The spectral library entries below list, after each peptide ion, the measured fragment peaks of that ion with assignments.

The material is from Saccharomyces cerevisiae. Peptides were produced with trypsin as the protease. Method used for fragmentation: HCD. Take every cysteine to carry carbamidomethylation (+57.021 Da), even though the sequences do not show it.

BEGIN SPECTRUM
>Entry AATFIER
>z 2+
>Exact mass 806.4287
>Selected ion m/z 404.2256
159.078 [999]
86.097 [906] L/I immonium
620.325 [554]
175.121 [539] y1
417.250 [460] y3
201.126 [391]
115.088 [361] a2
110.072 [356]
72.081 [352]
187.073 [324]
129.103 [321]
564.318 [310] y4
665.368 [310] y5
84.081 [283]
120.082 [264] F immonium
345.229 [219]
221.131 [206]
147.114 [206]
143.083 [197] b2
136.077 [184]
476.270 [177]
104.054 [174]
563.304 [162]
232.143 [161]
88.040 [155]
304.165 [151] y2
74.061 [150] T immonium
141.067 [146]
158.094 [139] y1-NH3
130.087 [136]
84.045 [131] E-H2O immonium
204.137 [118]
341.222 [108]
217.139 [108]
258.093 [99]
244.095 [98]
173.130 [92]
99.056 [89]
239.116 [86]
291.169 [85]
END SPECTRUM
Confidence: near certain, 99%

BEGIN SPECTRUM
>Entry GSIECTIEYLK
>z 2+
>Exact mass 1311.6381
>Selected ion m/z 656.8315
1055.518 [999] y8
926.475 [996] y7
240.137 [701] b3-H2O
766.443 [454] y6
552.309 [439] y4
423.265 [405] y3
147.114 [328] y1
243.137 [312] internal IE
665.394 [245] y5
215.141 [240] internal TI
1037.508 [227] y8-H2O
260.200 [215] y2
173.130 [177] internal SI-CO
199.183 [167]
129.103 [158] y1-H2O
258.148 [148] b3
136.077 [135] Y immonium
130.087 [130] y1-NH3
504.218 [127] internal IECT
387.192 [122] b4
173.507 [114]
486.207 [106]
201.126 [105] internal SI
212.142 [100]
373.122 [96]
227.178 [94]
359.197 [80] a4
145.062 [79] b2
369.181 [79] b4-H2O
406.201 [76] internal IEY
534.298 [75] y4-H2O
733.391 [74]
615.251 [73]
344.186 [70] internal TIE
230.152 [68] a3
667.283 [68]
272.073 [68]
297.159 [67]
193.084 [66]
1168.603 [62] y9
END SPECTRUM
Confidence: near certain, 99%